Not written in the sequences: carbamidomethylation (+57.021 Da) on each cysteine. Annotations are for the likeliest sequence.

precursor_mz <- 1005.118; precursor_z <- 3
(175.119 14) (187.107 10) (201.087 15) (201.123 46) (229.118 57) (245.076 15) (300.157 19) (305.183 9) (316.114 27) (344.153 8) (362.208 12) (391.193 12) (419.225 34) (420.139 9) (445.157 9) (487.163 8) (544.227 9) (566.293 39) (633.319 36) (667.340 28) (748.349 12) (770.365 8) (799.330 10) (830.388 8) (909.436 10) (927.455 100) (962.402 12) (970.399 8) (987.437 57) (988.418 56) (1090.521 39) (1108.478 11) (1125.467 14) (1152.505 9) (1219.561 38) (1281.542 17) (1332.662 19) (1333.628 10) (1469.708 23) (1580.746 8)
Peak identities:
- 201.087: internal EA
- 201.123: a2
- 229.118: b2
- 245.076: internal ED
- 300.157: b3
- 305.183: y3
- 316.114: internal AED
- 362.208: y4
- 419.225: y5
- 420.139: internal CMQ
- 445.157: internal EAED
- 487.163: internal YYC
- 544.227: b5
- 566.293: y6
- 667.340: y7
- 909.436: y9-H2O
- 927.455: y9
- 1090.521: y10
- 1219.561: y11
- 1332.662: y12
- 1469.708: y13
- 1580.746: y14-NH3
Shortlist:
1) VEAEDVGVYYCMQHLEYPYTFGGGTK (99%)
PTMs: only the fixed ones; Elemental formula: C136H193N31O43S2; Calculated mass: 3012.3310 Da; Explained intensity: 65%; Bond coverage: 13 of 25; Species: Mus musculus; Order not shown by the fragments: V1-E2, E4-D5, V6-Q13, P18-Y19, G24-K26

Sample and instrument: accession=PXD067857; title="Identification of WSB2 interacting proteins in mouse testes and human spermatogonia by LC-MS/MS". The study's record names Homo sapiens and Mus musculus. Digestion protease: trypsin. MS used: Orbitrap Fusion Lumos. These are deconvoluted peaks, so an ion of higher charge, the precursor included, can appear at its 1+ m/z.